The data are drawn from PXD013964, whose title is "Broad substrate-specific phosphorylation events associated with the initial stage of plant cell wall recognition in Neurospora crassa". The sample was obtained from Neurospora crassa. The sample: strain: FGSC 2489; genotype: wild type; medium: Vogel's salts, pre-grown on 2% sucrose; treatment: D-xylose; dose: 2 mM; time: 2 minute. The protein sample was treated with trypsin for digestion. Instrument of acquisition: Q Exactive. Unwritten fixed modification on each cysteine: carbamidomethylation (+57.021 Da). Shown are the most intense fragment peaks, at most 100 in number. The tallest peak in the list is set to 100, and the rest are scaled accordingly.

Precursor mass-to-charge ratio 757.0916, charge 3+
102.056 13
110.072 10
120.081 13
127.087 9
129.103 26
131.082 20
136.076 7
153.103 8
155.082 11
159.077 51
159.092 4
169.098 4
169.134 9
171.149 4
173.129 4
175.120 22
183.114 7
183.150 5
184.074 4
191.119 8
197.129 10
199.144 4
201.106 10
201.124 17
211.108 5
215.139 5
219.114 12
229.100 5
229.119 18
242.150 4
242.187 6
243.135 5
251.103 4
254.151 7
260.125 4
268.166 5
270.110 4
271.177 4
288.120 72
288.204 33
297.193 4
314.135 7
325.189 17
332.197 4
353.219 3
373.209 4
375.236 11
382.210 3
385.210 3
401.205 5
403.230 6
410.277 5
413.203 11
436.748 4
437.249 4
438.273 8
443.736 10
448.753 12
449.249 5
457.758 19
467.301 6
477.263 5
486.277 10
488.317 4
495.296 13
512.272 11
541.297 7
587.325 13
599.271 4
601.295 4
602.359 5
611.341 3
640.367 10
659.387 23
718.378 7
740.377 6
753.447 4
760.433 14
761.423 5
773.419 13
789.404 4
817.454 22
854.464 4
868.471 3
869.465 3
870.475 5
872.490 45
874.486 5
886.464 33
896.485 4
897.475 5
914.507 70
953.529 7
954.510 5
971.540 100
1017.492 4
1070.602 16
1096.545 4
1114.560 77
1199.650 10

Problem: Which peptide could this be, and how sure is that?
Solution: {"AFLKPTDVVVEVGPGTGNITVR": "99%"}

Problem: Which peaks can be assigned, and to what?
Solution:
175.120: y1 +R
375.236: y3 +TV
488.317: y4 +I
602.359: y5 +N
659.387: y6 +G
760.433: y7 +T
817.454: y8 +G
914.507: y9 +P
457.758: y9 2+
1070.602: y11 +VG
219.114: b2 +AF
332.197: b3 +L
773.419: b7
872.490: b8 +V
436.748: b8 2+
971.540: b9 +V
486.277: b9 2+
1199.650: b11 +VE
896.485: y9-H2O
897.475: y9-NH3
448.753: y9-H2O 2+
449.249: y9-NH3 2+
954.510: y10-NH3
477.263: y10-H2O 2+
201.106: b2-H2O
854.464: b8-H2O
191.119: a2
254.151: int. VGP
314.135: int. PTD
385.210: int. VEVG
413.203: int. PTDV
512.272: int. PTDVV
611.341: int. PTDVVV
102.056: immonium E
120.081: immonium F
437.249: b8 2+ 13C

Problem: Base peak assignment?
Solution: The annotation at m/z 971.540 is b9, which stands for the first 9 residues (AFLKPTDVV), charge 1+.